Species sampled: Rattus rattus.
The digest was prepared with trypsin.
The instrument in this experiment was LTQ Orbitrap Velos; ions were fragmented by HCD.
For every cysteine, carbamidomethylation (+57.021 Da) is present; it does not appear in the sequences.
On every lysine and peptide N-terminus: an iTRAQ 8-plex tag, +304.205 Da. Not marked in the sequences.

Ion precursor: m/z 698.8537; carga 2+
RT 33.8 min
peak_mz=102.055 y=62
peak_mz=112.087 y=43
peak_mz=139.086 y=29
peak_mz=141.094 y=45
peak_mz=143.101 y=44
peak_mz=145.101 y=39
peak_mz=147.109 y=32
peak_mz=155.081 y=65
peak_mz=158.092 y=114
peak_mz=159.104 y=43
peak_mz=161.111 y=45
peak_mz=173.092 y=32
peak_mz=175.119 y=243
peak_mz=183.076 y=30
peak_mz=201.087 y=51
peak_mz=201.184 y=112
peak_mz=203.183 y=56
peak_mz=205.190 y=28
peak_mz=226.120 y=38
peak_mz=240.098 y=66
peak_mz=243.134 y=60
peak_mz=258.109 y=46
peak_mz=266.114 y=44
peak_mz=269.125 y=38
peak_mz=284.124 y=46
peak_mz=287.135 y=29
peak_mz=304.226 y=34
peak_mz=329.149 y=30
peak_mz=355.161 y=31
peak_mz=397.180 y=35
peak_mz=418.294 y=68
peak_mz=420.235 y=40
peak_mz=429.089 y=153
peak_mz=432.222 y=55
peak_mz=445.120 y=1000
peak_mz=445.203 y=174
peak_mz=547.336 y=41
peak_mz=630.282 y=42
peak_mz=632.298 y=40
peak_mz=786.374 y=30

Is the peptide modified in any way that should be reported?
Yes. To be listed: oxidation on M4.

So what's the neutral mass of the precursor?
It comes to 1395.693 Da, via (m/z − 1.00728) × 2.

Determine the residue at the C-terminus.
R, that is, arginine.

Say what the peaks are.
175.119: y1, 158.092: y1-NH3, 418.294: b1, 102.055: E immonium, 432.222: y3, 112.087: R-NH3 immonium, 547.336: b2, 632.298: y5, 786.374: y7-CH4SO, 287.135: y2-NH3

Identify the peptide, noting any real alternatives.
IEAM[Oxidation]AEQER
Certainty: very strong

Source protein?
Nuclear pore complex protein Nup133 (Nup133, D3Z8B2, Rattus norvegicus), residues 990 to 998; it is shared, with other genes numbering 1.